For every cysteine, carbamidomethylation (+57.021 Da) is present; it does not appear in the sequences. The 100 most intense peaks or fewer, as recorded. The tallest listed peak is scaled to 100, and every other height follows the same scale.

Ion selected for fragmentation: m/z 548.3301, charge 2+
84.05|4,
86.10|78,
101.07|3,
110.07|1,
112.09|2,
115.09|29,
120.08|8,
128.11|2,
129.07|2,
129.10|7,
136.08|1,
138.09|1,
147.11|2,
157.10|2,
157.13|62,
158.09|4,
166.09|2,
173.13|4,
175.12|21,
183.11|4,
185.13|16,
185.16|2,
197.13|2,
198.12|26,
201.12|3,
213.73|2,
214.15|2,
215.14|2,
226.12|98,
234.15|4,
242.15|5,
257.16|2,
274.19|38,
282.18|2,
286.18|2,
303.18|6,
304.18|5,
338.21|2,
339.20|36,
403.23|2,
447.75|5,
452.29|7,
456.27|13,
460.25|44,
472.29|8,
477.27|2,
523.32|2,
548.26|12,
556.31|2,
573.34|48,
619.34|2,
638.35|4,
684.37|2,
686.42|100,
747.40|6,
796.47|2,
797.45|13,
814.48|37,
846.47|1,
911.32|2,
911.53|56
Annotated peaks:
mz,ion
175.12,y1 +R
274.19,y2 +V
403.23,y3 +E
460.25,y4 +G
573.34,y5 +L
686.42,y6 +L
814.48,y7 +Q
911.53,y8 +P
456.27,y8²⁺
185.13,b2 +AL
282.18,b3 +P
523.32,b5 +QL
158.09,y1-NH3
257.16,y2-NH3
556.31,y5-NH3
796.47,y7-H2O
797.45,y7-NH3
447.75,y8-NH3²⁺
157.13,a2
198.12,internal PQ-CO
226.12,internal PQ
339.20,internal LPQ
452.29,internal LPQL
638.35,internal PQLLGE
84.05,immonium E-H2O
86.10,immonium L/I
101.07,immonium Q
112.09,immonium R-NH3
Potential peptides:
1) ALPQLLGEVR (confidence 99%)
Chemical formula: C49H86N14O14
Monoisotopic mass: 1094.6448 Da
Error: +0.8 ppm
Backbone bonds with an ion: 8 of 9
Measured neutral mass: 1094.646 Da
Likely also present: LQGAGVSAIVGAAASGVSK [z=3] - y1 147.11, y2 234.15, b2 242.15, y5 477.27, y7 619.34, b8 684.37, y9 747.40, y10 846.47

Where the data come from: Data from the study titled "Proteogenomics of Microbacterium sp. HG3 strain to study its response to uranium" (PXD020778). Species sampled: Microbacterium sp. Sample details: strain: HG3. Proteolytic enzyme: trypsin. Instrument for these spectra: Q Exactive HF.